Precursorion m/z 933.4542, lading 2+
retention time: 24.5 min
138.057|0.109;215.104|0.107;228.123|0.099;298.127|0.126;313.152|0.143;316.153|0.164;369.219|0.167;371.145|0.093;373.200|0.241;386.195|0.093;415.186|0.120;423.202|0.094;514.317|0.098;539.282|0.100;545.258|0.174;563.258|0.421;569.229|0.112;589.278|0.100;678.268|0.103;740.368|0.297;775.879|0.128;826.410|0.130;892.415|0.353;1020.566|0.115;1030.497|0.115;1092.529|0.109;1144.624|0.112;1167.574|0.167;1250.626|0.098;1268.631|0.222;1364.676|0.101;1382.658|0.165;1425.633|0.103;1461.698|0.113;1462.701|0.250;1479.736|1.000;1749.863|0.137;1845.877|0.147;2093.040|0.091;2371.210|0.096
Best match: DVTAPNTFKTLDSWRD
How sure: 0.99
Next best: n/a
Intensity explained: 57%
Bonds covered: 8 of 15
From protein: Ras-related protein Rab-7a (RAB7A, P51149)
Location: 89-104
Species: Homo sapiens
Stretches of unproven order: D1-V2, F8-K9, T10-D12, S13-D16
Annotation: b2 (215.10), int. PNT (313.15), b3 (316.15), y4 (563.26), y12++ (740.37), y13++ (775.88), y14++ (826.41), y7 (892.42), y9 (1167.57), y10-H2O (1250.63), y10 (1268.63), y11-H2O (1364.68), y11 (1382.66), y12-H2O (1461.70), y12-NH3 (1462.70), y12 (1479.74)

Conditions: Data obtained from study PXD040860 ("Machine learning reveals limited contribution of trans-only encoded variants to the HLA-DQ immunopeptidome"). The sample was prepared from Homo sapiens. Recorded for this sample: run type: fraction series; strain: IHW09052; material: HLA-homozygous B lymphoblastoid cells; medium: RPMI with 15% fetal bovine serum and sodium pyruvate; extract: HLA-DQ-bound peptides (SPVL3 antibody affinity eluate); fraction: RP-HPLC fraction 22. Prep note: protease digestion skipped. These spectra were measured on TripleTOF 5600.